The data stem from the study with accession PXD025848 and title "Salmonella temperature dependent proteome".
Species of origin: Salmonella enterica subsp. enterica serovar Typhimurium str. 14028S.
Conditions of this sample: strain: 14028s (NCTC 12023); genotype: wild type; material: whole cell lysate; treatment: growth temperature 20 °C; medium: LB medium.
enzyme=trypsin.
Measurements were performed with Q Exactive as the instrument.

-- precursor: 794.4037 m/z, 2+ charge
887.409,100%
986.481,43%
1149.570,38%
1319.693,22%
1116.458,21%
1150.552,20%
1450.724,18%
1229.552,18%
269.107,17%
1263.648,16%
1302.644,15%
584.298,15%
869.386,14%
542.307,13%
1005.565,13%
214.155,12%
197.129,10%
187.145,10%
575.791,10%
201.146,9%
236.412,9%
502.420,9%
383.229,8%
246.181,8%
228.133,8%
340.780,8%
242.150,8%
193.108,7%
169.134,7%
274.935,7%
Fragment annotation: y2+ +VK at 246.18; y9+ at 1005.57; y11+ +QW at 1319.69; y12+ +M at 1450.72; b2+ +HM at 269.11; b9+ at 1116.46; b10+ +L at 1229.55
Sequence: HMQWFEAADLIVK
Assignment confidence: confident
Molecular formula: C74H110N18O19S
Mass error: +0.8 ppm
Intensity explained: 23%
Bonds covered: 6 of 12
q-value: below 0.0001
Neutral mass: 1586.793 Da
Order taken from the database: Q3-W4, F5-D9, V12-K13